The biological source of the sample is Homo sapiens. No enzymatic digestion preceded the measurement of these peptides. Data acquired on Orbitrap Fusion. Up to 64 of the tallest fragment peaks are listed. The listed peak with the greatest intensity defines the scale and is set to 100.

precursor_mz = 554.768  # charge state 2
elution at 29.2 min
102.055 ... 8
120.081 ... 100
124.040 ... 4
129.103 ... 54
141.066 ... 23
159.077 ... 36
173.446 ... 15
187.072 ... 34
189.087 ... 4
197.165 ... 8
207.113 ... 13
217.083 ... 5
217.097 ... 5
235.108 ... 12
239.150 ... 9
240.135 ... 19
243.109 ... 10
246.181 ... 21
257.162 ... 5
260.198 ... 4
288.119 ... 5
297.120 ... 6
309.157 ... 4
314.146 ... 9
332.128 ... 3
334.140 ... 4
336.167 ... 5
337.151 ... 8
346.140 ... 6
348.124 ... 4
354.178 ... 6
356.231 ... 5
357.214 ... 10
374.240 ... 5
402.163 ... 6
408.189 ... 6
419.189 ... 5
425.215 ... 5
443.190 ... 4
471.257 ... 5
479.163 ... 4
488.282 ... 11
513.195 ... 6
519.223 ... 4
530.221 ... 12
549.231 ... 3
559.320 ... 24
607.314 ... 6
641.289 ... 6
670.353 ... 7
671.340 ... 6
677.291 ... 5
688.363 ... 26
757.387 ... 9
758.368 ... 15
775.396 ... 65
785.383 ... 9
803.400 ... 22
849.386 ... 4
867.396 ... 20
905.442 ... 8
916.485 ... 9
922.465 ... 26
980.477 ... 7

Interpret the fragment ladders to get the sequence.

With m/z 554.768 and charge 2+, the precursor has a neutral mass of 1107.521 Da.

y ladder, starting at 19.018 for water plus a proton, read from the C-terminus:
y2 246.181: +227.163 = a gap that may be K + V (this step gives no order)
y3 374.240: +128.059 = Q
y4 488.282: +114.042 = N
y5 559.320: +71.038 = A
y6 688.363: +129.043 = E
y7 775.396: +87.033 = S
y8 922.465: +147.069 = F
The last y ion falls 186.06 short of MH+, which corresponds to a gap that may be W, or A + D, or E + G (this step gives no order)

Take a proton (1.007) as the start and read the b series from the N-terminus:
b 187.072: +186.065 = a gap that may be W, or A + D, or E + G (this step gives no order)
b 334.140: +147.068 = F

From these steps alone: [186.065 Da]FSEANQ[227.163 Da].

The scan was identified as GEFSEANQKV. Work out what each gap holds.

GE weighs 186.064, for the gap of 186.065.
KV weighs 227.163, for the gap of 227.163.
The whole peptide comes to 1107.520 Da, against 1107.521 measured.

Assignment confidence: 0.99
Ions assigned: 120.081 (immonium F), 775.396 (y7), 159.077 (a2), 187.072 (b2), 922.465 (y8), 688.363 (y6), 559.320 (y5), 246.181 (y2), 758.368 (y7-NH3), 207.113 (internal-FS-CO), 235.108 (internal-FS), 488.282 (y4), 357.214 (y3-NH3), 243.109 (internal-NQ), 314.146 (internal-ANQ), 757.387 (y7-H2O), 102.055 (immonium E), 905.442 (y8-NH3), 670.353 (y6-H2O), 402.163 (internal-SEAN), 671.340 (y6-NH3), 288.119 (internal-SEA), 356.231 (y3-H2O), 217.083 (internal-SE), 217.097 (internal-FS-H2O), 374.240 (y3), 471.257 (y4-NH3), 257.162 (internal-QK), 443.190 (internal-EANQ), 334.140 (b3), 189.087 (internal-SE-CO)
Probably co-isolated: KIMEAM(ox)EKL, 2+, precursor 554.79. Ions: 260.198 (y2), 607.314 (y5), 849.386 (b7), 867.396 (y7), 980.477 (y8)